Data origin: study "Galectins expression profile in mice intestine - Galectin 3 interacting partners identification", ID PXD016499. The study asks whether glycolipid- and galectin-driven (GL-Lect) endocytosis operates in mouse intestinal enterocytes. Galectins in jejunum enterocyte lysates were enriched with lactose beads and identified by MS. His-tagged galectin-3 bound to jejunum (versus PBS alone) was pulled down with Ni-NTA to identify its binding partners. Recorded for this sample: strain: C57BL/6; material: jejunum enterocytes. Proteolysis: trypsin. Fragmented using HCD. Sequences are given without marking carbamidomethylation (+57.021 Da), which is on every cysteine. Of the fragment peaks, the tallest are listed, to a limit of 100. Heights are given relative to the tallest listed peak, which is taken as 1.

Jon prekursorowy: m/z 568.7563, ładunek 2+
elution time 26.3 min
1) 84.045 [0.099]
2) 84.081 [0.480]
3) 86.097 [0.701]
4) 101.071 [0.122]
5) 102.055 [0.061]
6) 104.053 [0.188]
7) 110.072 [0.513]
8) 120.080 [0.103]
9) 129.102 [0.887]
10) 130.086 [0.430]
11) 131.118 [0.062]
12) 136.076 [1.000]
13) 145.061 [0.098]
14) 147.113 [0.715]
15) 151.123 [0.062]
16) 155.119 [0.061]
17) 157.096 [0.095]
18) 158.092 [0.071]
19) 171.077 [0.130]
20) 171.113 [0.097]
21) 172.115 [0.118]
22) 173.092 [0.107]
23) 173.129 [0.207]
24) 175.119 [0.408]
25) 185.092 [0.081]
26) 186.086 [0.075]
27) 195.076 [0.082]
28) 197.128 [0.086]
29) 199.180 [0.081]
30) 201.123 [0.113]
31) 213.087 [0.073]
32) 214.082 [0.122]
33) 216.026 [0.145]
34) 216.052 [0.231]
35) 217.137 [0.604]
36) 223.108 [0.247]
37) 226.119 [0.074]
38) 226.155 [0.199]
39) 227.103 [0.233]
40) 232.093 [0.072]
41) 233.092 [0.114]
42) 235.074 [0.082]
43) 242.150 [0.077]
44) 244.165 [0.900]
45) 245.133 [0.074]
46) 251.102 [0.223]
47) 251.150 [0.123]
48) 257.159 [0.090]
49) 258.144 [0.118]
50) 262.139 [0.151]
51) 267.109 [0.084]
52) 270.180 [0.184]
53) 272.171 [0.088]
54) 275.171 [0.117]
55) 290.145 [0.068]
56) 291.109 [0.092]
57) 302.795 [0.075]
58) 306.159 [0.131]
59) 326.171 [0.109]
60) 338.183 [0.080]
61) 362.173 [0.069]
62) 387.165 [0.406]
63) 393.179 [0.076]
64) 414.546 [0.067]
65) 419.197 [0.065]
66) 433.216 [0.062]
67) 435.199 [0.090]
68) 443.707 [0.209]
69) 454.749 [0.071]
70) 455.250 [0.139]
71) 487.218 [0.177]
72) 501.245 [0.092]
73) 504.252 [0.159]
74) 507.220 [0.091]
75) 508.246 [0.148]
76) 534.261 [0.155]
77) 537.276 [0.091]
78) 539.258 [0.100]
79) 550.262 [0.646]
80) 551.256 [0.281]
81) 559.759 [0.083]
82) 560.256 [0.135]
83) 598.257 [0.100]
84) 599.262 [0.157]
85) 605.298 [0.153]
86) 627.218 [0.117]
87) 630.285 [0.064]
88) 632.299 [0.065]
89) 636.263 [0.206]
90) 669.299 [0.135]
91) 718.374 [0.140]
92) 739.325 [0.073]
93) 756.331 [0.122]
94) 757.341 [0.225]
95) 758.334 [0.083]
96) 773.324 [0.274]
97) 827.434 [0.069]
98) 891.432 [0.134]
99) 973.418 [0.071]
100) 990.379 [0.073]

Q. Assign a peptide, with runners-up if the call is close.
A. YSLHENMDK
Confidence in the match: 99%

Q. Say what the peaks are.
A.
84.05 immonium E-H2O
84.08 immonium K-NH3
86.10 immonium L/I
102.06 immonium E
104.05 immonium M
110.07 immonium H
129.10 y1-H2O
130.09 y1-NH3
136.08 immonium Y
147.11 y1
223.11 a2
233.09 b2-H2O
251.10 b2
262.14 y2
338.18 internal-SLH
387.17 y6++
393.18 y3
435.20 y7-NH3++
443.71 y7++
487.22 y8++
501.25 b4
507.22 y4
630.29 b5
636.26 y5
773.32 y6

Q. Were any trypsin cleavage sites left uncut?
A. None were missed.

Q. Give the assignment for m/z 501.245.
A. Peak m/z 501.245 -> b4: the first 4 residues (YSLH), charge 1+.

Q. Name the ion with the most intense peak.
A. Peak at m/z 136.076, assigned immonium Y: the immonium ion of tyrosine.

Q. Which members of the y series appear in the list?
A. y1, y2, y3, y4, y5, y6, y7 and y8.